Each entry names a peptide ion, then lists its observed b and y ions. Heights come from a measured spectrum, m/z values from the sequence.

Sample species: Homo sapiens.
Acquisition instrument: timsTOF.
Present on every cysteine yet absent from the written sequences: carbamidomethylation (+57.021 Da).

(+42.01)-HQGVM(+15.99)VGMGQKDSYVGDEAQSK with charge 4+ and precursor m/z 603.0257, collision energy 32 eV
234.145 3 y2+
362.203 2 y3+
367.669 7 y7++
417.204 6 y8++
433.241 12 y4+
478.210 3 b9++
562.283 16 y5+
663.800 4 b12++
663.812 3 y12++
677.310 12 y6+
707.316 32 b13++
710.329 5 b6+
734.332 100 y7+
756.352 3 y14++
767.350 3 b7+
788.848 10 b14++
833.400 15 y8+
838.382 2 b15++
850.383 4 y16++
898.391 2 b8+
924.406 4 b17++
955.412 3 b9+
973.435 3 y18++
996.463 3 y9+
1024.446 2 b19++
1083.471 2 b10+
1083.495 3 y10+
1198.522 2 y11+

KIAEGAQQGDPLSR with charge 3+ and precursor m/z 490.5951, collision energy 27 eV
262.151 40 y2+
294.161 51 y5++
313.223 46 b3+
375.235 36 y3+
386.701 57 y7++
442.235 28 b9++
442.266 34 b4+
472.288 100 y4+
486.249 64 y9++
499.287 32 b5+
499.749 60 b10++
570.325 14 b6+
587.315 53 y5+
644.336 21 y6+
698.383 42 b7+
772.395 30 y7+
883.463 22 b9+
900.453 17 y8+
971.490 20 y9+
998.490 18 b10+
1028.512 21 y10+

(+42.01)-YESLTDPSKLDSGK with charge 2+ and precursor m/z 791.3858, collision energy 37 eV
291.166 75 y3+
335.124 100 b2+
406.193 56 y4+
422.156 48 b3+
519.277 80 y5+
535.240 24 b4+
636.288 49 b5+
647.372 45 y6+
751.314 49 b6+
831.457 56 y8+
935.399 30 b8+
946.484 32 y9+
1047.532 68 y10+
1160.616 18 y11+
1176.578 31 b10+
1247.648 52 y12+
1291.605 30 b11+
1378.637 36 b12+

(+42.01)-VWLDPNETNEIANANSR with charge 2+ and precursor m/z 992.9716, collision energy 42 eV
328.166 100 b2+
376.194 93 y3+
441.250 77 b3+
447.231 52 y4+
556.277 52 b4+
561.274 42 y5+
632.311 32 y6+
653.329 63 b5+
745.395 42 y7+
896.415 23 b7+
988.481 18 y9+
997.463 25 b8+
1089.528 52 y10+
1218.571 35 y11+
1240.548 28 b10+
1332.614 30 y12+
1353.632 29 b11+
1424.669 34 b12+
1429.667 32 y13+
1544.694 30 y14+
1657.778 15 y15+

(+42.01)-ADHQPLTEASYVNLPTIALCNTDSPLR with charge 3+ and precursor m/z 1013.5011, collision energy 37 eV
366.141 27 b3+
385.256 70 y3+
472.288 66 y4+
481.722 32 y8++
494.199 27 b4+
546.751 36 b10++
587.315 16 y5+
628.283 65 b11++
630.324 45 y11++
677.817 73 b12++
688.362 13 y6+
704.336 26 b6+
729.375 57 y13++
734.839 40 b13++
785.917 21 y14++
791.381 100 b14++
802.405 33 y7+
805.384 38 b7+
839.907 43 b15++
842.938 34 y15++
892.472 50 y16++
934.427 18 b8+
946.973 32 b17++
962.436 57 y8+
974.004 21 y17++
982.492 43 b18++
1005.464 23 b9+
1017.520 39 y18++
1039.034 19 b19++
1075.520 29 y9+
1092.496 13 b10+
1117.560 60 y20++
1119.049 33 b20++
1146.557 43 y10+
1224.626 46 y22++
1226.594 23 b22++
1255.559 32 b11+
1259.641 21 y11+
1273.152 37 y23++
1327.624 28 b24++
1354.627 22 b12+
1360.689 13 y12+
1376.150 13 b25++
1457.742 34 y13+
1468.670 15 b13+
1570.826 21 y14+
1581.754 22 b14+
1684.869 12 y15+

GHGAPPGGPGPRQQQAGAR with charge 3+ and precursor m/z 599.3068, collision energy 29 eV
364.677 73 b9++
441.714 100 b11++
457.749 36 y8++
517.252 70 b6+
574.273 59 b7+
583.313 88 y11++
631.295 78 b8+
728.347 41 b9+
785.369 70 b10+
801.416 69 y17++
882.422 38 b11+
914.492 23 y8+

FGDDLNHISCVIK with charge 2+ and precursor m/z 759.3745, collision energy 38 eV
320.124 64 b3+
435.151 64 b4+
519.296 57 y4+
548.235 72 b5+
606.328 57 y5+
662.278 40 b6+
719.412 49 y6+
799.337 56 b7+
856.471 60 y7+
912.421 34 b8+
970.514 28 y8+
1159.484 100 b10+
1258.552 33 b11+

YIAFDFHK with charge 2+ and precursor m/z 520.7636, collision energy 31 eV
277.155 9 b2+
284.172 17 y2+
348.192 19 b3+
431.240 40 y3+
495.260 5 b4+
546.267 10 y4+
693.336 41 y5+
757.356 9 b6+
764.373 100 y6+
877.457 21 y7+

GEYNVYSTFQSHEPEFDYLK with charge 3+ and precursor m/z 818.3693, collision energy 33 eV
350.135 35 b3+
423.260 15 y3+
456.229 12 y7++
464.178 14 b4+
538.287 13 y4+
563.246 100 b5+
589.280 9 y9++
632.796 14 y10++
685.356 12 y5+
696.825 12 y11++
707.307 20 b12++
726.309 25 b6+
770.359 12 y12++
771.828 16 b13++
813.341 13 b7+
820.355 28 b14++
820.883 61 y13++
864.399 35 y14++
911.451 16 y7+
914.389 17 b8+
945.931 47 y15++
958.410 23 b16++
995.465 100 y16++
1040.494 12 y8+
1052.487 87 y17++
1061.457 5 b9+
1134.018 50 y18++
1189.516 8 b10+
1264.584 10 y10+

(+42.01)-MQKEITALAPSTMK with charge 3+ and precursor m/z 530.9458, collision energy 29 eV
278.153 8 y2+
282.147 28 y5++
317.665 9 y6++
374.207 13 y7++
379.201 25 y3+
387.197 23 b6++
422.715 17 b7++
430.212 13 b3+
460.250 18 y9++
466.233 38 y4+
479.257 26 b8++
559.254 5 b4+
563.286 100 y5+
563.302 5 b10++
634.323 64 y6+
645.360 22 y12++
672.339 13 b5+
722.862 15 b13++
747.407 14 y7+
773.386 14 b6+
818.444 50 y8+
844.423 4 b7+
919.492 26 y9+
957.507 8 b8+
1028.545 10 b9+

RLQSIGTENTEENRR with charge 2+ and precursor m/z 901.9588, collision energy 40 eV
445.263 77 y3+
574.306 96 y4+
885.479 56 b8+
918.439 97 y7+
1358.655 38 b12+
1472.698 100 b13+
1628.799 27 b14+